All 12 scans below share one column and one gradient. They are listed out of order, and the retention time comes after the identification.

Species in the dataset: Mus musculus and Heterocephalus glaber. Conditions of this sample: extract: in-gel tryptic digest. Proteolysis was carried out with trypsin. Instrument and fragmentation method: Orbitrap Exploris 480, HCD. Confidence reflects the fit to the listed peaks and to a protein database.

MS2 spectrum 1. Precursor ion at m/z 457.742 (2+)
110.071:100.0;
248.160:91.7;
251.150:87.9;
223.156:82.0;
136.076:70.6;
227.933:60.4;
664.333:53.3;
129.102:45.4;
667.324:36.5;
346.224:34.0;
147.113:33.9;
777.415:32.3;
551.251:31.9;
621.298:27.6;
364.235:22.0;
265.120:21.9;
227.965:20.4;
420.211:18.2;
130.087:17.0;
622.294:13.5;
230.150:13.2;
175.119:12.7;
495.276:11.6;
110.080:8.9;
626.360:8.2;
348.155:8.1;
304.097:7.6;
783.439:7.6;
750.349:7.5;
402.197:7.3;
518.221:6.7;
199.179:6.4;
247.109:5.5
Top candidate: HLIMGDTK
Conf.: very strong, 99%
Annotated peaks: y1 at 147.113, y2 at 248.160, y4 at 420.211, y5 at 551.251, y6 at 664.333, y7 at 777.415, b2 at 251.150, b3 at 364.235, b4 at 495.276, b6 at 667.324, y1-H2O at 129.102, y1-NH3 at 130.087, y2-H2O at 230.150, y4-H2O at 402.197, b3-H2O at 346.224, a2 at 223.156, MGD internal at 304.097, imm H at 110.071
Recorded at 19.6 min

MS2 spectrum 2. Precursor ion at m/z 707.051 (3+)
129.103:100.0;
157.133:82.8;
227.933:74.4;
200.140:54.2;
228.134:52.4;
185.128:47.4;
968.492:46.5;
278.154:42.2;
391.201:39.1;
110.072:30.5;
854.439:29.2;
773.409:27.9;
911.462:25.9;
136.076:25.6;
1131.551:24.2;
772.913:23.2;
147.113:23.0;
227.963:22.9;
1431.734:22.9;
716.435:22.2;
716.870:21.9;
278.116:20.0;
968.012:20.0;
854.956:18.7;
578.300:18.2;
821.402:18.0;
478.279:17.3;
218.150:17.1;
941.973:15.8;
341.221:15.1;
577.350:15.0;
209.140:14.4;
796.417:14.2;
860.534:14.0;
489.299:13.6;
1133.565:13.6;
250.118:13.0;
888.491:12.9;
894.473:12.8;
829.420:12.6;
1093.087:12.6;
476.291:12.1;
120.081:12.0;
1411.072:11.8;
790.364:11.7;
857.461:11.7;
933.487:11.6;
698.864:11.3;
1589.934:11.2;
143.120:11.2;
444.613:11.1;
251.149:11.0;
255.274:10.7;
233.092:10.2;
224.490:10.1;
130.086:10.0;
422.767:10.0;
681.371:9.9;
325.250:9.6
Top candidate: AILNYIATKYNLYGKDMK
Conf.: very strong, 99%
Annotated peaks: y1 at 147.113, y2 at 278.154, y5 at 578.300, y7 at 854.439, y8 at 968.492, y9 at 1131.551, y12 at 1431.734, y13^2 at 772.913, y15^2 at 911.462, y16^2 at 968.012, b2 at 185.128, y1-H2O at 129.103, y1-NH3 at 130.086, b12-NH3^2 at 681.371, a2 at 157.133, ILN internal at 341.221, LNY internal at 391.201, imm Y at 136.076, y13^2 13C at 773.409
Recorded at 43.6 min

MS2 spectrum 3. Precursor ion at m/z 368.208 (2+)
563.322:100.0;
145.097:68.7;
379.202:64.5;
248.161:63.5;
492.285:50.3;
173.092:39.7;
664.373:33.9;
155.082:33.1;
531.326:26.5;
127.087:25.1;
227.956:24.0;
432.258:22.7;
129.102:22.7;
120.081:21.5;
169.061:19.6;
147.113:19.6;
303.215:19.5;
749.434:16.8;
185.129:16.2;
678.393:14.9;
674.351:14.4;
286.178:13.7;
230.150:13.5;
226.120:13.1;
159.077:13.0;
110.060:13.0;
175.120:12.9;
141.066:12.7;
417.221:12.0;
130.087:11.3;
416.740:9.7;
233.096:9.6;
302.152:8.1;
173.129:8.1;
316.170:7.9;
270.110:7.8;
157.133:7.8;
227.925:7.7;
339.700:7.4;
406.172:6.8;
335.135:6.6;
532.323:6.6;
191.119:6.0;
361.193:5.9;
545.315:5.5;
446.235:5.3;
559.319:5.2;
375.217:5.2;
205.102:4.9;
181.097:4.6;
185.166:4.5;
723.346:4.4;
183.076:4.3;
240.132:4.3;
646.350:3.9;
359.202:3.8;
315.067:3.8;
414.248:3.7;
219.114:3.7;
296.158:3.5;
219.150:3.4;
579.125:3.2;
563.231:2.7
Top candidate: ATALMTK
Conf.: very strong, 99%
Annotated peaks: y1 at 147.113, y2 at 248.161, y3 at 379.202, y4 at 492.285, y5 at 563.322, y6 at 664.373, b2 at 173.092, y1-H2O at 129.102, y1-NH3 at 130.087, y2-H2O at 230.150, y3-H2O at 361.193, y5-H2O at 545.315, b2-H2O at 155.082, b3-H2O at 226.120, a2 at 145.097, precursor-H2O^2 at 359.202, AL-CO internal at 157.133, AL internal at 185.129, MT-CO internal at 205.102, MT internal at 233.096, TAL internal at 286.178, ALM internal at 316.170
Recorded at 17.7 min

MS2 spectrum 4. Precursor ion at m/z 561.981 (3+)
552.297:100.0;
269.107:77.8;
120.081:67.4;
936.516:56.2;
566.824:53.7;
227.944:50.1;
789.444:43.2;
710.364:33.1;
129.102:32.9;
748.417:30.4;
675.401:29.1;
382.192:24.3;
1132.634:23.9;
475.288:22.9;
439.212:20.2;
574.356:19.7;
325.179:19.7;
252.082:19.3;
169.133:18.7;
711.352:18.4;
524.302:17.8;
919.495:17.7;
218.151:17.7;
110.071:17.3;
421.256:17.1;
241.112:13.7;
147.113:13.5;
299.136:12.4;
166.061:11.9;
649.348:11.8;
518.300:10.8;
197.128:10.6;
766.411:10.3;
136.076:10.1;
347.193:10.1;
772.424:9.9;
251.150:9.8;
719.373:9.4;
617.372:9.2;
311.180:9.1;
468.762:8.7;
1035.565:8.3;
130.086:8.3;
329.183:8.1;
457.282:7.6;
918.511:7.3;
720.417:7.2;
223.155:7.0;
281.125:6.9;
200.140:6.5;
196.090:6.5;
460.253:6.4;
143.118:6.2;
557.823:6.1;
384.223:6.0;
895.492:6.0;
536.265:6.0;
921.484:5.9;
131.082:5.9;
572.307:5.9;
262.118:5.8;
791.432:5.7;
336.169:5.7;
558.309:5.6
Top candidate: MHLGLPVFNTVKEAK
Conf.: very strong, 99%
Annotated peaks: y1 at 147.113, y2 at 218.151, y3 at 347.193, y4 at 475.288, y5 at 574.356, y6 at 675.401, y7 at 789.444, y8 at 936.516, y8^2 at 468.762, y9^2 at 518.300, y10 at 1132.634, y10^2 at 566.824, b2 at 269.107, b3 at 382.192, b4 at 439.212, b5 at 552.297, b6 at 649.348, b6^2 at 325.179, b7 at 748.417, b8 at 895.492, y1-H2O at 129.102, y1-NH3 at 130.086, y2-H2O at 200.140, y3-H2O at 329.183, y4-H2O at 457.282, y7-NH3 at 772.424, y8-H2O at 918.511, y8-NH3 at 919.495, y8-NH3^2 at 460.253, y10-H2O^2 at 557.823, y10-NH3^2 at 558.309, a2 at 241.112, a5 at 524.302, PV-CO internal at 169.133, PV internal at 197.128, HL-CO internal at 223.155, HL internal at 251.150, FN internal at 262.118, HLGL internal at 421.256, imm H at 110.071, imm F at 120.081
Recorded at 42.8 min

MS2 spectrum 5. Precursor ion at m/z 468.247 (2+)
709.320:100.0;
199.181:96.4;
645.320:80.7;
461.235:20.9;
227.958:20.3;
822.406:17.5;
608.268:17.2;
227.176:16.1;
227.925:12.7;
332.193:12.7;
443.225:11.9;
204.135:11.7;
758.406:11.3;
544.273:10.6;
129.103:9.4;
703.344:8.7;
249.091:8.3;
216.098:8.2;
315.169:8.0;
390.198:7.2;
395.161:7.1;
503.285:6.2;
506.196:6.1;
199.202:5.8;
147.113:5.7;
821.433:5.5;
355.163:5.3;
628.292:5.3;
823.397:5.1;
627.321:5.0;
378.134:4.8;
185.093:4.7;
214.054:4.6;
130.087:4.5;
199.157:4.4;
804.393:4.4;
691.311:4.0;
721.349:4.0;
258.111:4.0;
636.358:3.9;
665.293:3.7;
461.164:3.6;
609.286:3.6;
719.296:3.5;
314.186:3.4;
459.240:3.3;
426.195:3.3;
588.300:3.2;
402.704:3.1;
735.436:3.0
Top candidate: LITM(+15.99)EQGK
Conf.: very strong, 99%
Annotated peaks: y1 at 147.113, y2 at 204.135, y3 at 332.193, y4 at 461.235, y5 at 608.268, y6 at 709.320, y6^2 at 355.163, y7 at 822.406, b2 at 227.176, y1-H2O at 129.103, y1-NH3 at 130.087, y3-NH3 at 315.169, y4-H2O at 443.225, y5-CH4SO at 544.273, y6-CH4SO at 645.320, y6-H2O at 691.311, y7-CH4SO at 758.406, y7-H2O at 804.393, y7-H2O^2 at 402.704, a2 at 199.181, precursor-H2O^2 at 459.240, TM(+15.99) internal at 249.091, EQ internal at 258.111, TM(+15.99)E internal at 378.134, TM(+15.99)EQ internal at 506.196
Recorded at 14.4 min

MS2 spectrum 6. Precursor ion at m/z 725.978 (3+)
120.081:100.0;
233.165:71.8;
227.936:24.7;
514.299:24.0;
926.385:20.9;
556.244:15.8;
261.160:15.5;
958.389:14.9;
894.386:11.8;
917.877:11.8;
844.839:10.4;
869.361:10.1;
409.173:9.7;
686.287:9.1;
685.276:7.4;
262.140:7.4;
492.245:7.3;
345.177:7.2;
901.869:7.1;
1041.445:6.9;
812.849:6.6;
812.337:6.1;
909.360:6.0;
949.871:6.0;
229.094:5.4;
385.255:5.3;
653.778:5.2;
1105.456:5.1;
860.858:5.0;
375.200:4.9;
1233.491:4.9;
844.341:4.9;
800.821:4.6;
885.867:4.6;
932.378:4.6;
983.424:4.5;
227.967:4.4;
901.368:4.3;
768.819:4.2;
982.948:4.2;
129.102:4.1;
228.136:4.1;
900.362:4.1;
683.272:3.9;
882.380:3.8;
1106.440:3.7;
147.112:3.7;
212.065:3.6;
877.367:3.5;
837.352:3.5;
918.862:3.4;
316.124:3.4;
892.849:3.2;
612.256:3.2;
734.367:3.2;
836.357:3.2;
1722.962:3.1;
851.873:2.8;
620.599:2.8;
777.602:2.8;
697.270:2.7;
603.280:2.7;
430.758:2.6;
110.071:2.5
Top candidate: FLNNSTEHQC(+57.02)M(+15.99)LEFM(+15.99)DK
Conf.: very strong, 99%
Annotated peaks: y1 at 147.112, y2 at 262.140, y3 at 409.173, y4 at 556.244, y5 at 685.276, y8 at 1105.456, y9 at 1233.491, y12^2 at 800.821, y13^2 at 844.341, y14^2 at 901.368, y15^2 at 958.389, b2 at 261.160, b3 at 375.200, y1-H2O at 129.102, y3-CH4SO at 345.177, y4-CH4SO at 492.245, y6-CH4SO at 734.367, y8-CH4SO at 1041.445, y13-CH4SO^2 at 812.337, y14-CH4SO^2 at 869.361, y14-NH3^2 at 892.849, y15-NH3^2 at 949.871, b8-NH3 at 926.385, a2 at 233.165, LN internal at 228.136, NN internal at 229.094, NNS internal at 316.124, imm H at 110.071, imm F at 120.081, y14^2 13C at 901.869
Recorded at 34.4 min

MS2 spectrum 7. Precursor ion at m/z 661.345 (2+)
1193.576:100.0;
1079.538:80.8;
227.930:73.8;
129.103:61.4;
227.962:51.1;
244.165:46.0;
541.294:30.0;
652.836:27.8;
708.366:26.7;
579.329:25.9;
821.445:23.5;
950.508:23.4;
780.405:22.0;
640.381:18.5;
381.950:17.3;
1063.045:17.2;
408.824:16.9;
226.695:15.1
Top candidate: KNEELEQLYR
Conf.: very strong, 99%
Annotated peaks: y4 at 579.329, y5 at 708.366, y6 at 821.445, y7 at 950.508, y8 at 1079.538, y9 at 1193.576, precursor-NH3^2 at 652.836
Recorded at 29.4 min

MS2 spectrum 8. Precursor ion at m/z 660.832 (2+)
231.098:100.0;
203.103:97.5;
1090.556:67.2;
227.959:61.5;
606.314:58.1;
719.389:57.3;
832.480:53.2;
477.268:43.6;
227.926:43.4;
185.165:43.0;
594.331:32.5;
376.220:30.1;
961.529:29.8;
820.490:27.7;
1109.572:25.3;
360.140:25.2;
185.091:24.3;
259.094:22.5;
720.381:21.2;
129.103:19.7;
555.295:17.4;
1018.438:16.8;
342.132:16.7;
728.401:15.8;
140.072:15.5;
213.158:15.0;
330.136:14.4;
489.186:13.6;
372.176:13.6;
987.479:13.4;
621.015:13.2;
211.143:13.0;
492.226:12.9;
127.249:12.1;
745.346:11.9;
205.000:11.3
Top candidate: TEEELLETTQK
Conf.: very strong, 99%
Annotated peaks: y3 at 376.220, y4 at 477.268, y5 at 606.314, y6 at 719.389, y7 at 832.480, y8 at 961.529, y9 at 1090.556, b2 at 231.098, b3 at 360.140, b4 at 489.186, y1-H2O at 129.103, b3-H2O at 342.132, a2 at 203.103, EE internal at 259.094, EEL internal at 372.176
Recorded at 28.8 min

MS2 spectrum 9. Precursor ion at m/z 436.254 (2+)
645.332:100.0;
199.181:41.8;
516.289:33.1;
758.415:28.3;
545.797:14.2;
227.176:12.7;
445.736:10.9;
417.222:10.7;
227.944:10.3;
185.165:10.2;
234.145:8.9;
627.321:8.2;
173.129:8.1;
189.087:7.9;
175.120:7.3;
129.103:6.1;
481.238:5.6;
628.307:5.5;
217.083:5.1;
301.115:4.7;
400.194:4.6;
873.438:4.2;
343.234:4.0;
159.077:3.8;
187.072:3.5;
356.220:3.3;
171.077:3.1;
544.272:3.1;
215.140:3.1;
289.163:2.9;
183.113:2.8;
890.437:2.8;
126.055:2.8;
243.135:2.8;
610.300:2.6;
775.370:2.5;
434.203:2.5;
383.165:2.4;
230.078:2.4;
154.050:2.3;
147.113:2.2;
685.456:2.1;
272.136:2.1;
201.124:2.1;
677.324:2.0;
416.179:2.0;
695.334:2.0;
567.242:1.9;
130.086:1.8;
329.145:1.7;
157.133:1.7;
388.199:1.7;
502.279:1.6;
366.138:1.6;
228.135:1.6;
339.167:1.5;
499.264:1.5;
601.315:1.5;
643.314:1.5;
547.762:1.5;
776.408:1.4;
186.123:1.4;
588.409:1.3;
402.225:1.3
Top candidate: LLEVQNR
Conf.: very strong, 99%
Annotated peaks: y1 at 175.120, y2 at 289.163, y3 at 417.222, y4 at 516.289, y5 at 645.332, y6 at 758.415, b2 at 227.176, b3 at 356.220, y2-NH3 at 272.136, y3-NH3 at 400.194, y4-NH3 at 499.264, y5-H2O at 627.321, y5-NH3 at 628.307, a2 at 199.181, LE-CO internal at 215.140, VQ internal at 228.135, LE internal at 243.135
Recorded at 22.6 min

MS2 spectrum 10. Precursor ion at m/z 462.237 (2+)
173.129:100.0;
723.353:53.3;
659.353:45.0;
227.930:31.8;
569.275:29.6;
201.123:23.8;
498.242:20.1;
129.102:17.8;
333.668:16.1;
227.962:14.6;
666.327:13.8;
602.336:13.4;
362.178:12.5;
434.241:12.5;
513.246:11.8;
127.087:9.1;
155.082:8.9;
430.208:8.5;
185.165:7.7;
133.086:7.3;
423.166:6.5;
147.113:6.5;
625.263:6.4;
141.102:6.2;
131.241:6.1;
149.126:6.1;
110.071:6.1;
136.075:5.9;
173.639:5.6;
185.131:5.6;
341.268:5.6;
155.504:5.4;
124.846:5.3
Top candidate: SLGPAGFM(+15.99)K
Conf.: very strong, 99%
Annotated peaks: y1 at 147.113, y4 at 498.242, y5 at 569.275, y6 at 666.327, y6^2 at 333.668, y7 at 723.353, y7^2 at 362.178, b2 at 201.123, y1-H2O at 129.102, y4-CH4SO at 434.241, y7-CH4SO at 659.353, a2 at 173.129, GP-CO internal at 127.087, GP internal at 155.082, AGFM(+15.99) internal at 423.166
Recorded at 28.7 min

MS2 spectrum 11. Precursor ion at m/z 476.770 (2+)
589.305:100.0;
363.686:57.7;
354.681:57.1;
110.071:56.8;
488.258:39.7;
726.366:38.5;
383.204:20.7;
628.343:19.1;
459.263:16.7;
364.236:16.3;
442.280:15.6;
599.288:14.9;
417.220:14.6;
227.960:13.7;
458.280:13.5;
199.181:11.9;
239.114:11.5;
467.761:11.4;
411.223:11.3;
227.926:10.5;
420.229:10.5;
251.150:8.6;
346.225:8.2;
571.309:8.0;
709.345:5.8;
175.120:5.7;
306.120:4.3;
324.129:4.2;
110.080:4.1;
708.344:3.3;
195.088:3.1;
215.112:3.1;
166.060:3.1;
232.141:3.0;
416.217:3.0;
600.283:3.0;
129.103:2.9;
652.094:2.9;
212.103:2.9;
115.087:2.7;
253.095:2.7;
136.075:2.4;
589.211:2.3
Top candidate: LLHTAGQGR
Conf.: very strong, 99%
Annotated peaks: y1 at 175.120, y2 at 232.141, y4 at 417.220, y5 at 488.258, y6 at 589.305, y7 at 726.366, y7^2 at 363.686, y8^2 at 420.229, b3 at 364.236, y2-NH3 at 215.112, y7-NH3 at 709.345, y7-H2O^2 at 354.681, y8-H2O^2 at 411.223, b3-H2O at 346.225, a2 at 199.181, precursor-H2O^2 at 467.761, HT internal at 239.114, LH internal at 251.150, imm H at 110.071
Recorded at 10.8 min

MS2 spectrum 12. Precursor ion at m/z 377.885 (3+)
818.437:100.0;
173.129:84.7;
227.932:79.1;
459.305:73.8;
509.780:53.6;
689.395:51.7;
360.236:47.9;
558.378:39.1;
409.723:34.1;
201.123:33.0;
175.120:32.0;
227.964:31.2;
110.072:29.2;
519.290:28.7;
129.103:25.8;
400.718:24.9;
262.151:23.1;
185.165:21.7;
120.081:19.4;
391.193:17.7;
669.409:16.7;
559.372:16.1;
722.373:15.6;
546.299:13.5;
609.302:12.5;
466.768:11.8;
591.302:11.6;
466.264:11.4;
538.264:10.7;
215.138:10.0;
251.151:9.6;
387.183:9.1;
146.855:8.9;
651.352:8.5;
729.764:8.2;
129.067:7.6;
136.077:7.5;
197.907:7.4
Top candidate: ISIEGIKESR
Conf.: very strong, 99%
Annotated peaks: y1 at 175.120, y2 at 262.151, y3 at 391.193, y4 at 519.290, y6 at 689.395, y7 at 818.437, y7^2 at 409.723, y8^2 at 466.264, y9^2 at 509.780, b2 at 201.123, y7-H2O^2 at 400.718, a2 at 173.129, y8^2 13C at 466.768
Recorded at 28.7 min